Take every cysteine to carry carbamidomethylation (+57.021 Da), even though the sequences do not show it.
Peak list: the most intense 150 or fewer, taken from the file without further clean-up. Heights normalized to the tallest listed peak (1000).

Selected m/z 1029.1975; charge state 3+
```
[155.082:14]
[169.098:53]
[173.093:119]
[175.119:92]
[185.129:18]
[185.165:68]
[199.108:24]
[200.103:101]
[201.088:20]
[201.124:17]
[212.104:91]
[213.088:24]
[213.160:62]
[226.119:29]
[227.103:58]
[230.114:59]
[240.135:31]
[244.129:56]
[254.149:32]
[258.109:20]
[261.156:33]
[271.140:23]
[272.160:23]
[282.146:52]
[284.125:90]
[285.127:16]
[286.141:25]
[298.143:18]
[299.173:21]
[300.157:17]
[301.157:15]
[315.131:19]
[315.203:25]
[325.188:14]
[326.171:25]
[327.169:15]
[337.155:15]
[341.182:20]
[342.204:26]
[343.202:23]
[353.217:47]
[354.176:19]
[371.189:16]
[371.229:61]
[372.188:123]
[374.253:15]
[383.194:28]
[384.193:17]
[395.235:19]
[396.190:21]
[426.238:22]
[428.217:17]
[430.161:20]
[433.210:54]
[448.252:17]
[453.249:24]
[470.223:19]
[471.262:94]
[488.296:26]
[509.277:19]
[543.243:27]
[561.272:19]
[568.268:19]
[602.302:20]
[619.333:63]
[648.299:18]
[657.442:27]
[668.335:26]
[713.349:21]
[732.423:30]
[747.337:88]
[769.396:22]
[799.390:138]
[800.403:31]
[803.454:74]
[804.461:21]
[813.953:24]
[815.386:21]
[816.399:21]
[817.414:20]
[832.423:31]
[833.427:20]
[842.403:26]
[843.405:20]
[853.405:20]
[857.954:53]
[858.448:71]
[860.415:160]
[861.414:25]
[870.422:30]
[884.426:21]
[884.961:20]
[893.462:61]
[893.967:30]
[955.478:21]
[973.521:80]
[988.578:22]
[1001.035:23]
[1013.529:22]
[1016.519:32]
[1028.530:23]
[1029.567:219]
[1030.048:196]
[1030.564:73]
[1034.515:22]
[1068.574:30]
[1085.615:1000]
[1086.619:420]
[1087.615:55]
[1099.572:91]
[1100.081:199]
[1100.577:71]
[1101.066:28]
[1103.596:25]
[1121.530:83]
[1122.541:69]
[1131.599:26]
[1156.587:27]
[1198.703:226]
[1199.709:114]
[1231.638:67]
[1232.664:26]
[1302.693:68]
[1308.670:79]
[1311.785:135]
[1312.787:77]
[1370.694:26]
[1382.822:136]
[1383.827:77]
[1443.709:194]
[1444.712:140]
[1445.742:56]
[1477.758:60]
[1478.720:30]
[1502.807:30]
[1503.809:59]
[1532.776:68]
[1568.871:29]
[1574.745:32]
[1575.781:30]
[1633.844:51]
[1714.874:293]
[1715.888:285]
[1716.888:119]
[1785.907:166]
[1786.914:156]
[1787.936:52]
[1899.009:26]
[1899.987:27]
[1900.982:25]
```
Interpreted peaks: 1714.874 is y16, 1715.888 is y16 isotope, 1100.081 is y21++ isotope, 1785.907 is y17, 1786.914 is y17 isotope, 372.188 is b4, 1716.888 is y16 2nd isotope, 173.093 is b2, 471.262 is b5, 1099.572 is y21++, 284.125 is internal-APD, 803.454 is y7, 1100.577 is y21++ 2nd isotope, 858.448 is y16++ isotope, 1302.693 is y12, 1231.638 is y11, 619.333 is y5, 893.462 is y17++, 244.129 is b3, 857.954 is y16++, 282.146 is internal-PTT-H2O, 254.149 is internal-SLA-H2O, 800.403 is y15-H2O++, 732.423 is y6, 893.967 is y17++ isotope, 1502.807 is y14, 870.422 is b9-H2O, 226.119 is b3-H2O, 1156.587 is y22++, 488.296 is y4, 1899.009 is y18, 453.249 is b5-H2O, 271.140 is internal-AAQ, 272.160 is internal-SLA, 299.173 is internal-AQV, 804.461 is y7 isotope, 884.961 is y17-NH3++, 602.302 is b6, 354.176 is b4-H2O, 300.157 is internal-PTT, 285.127 is internal-APD isotope, 374.253 is y3, 155.082 is b2-H2O
ID: TAAQVMTANPTTIAPDSLAEEAVAIMNARK
Estimated confidence: 99%
Modifications: none; Elemental formula: C130H221N37O45S2; Error: +4.0 ppm; Bond coverage: 18 of 29; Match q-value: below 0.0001; Protein match: Arabinose 5-phosphate isomerase (kdsD, Q5LWM9); Location: 263-292; Taxon: Ruegeria pomeroyi

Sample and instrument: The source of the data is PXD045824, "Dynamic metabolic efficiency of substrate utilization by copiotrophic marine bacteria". The study covers Alteromonas macleodii and Ruegeria pomeroyi DSS-3. The sample: strain: DSS-3; material: cells; medium: acetate. Proteins were subjected to digestion with trypsin. The instrument in this experiment was Orbitrap Fusion.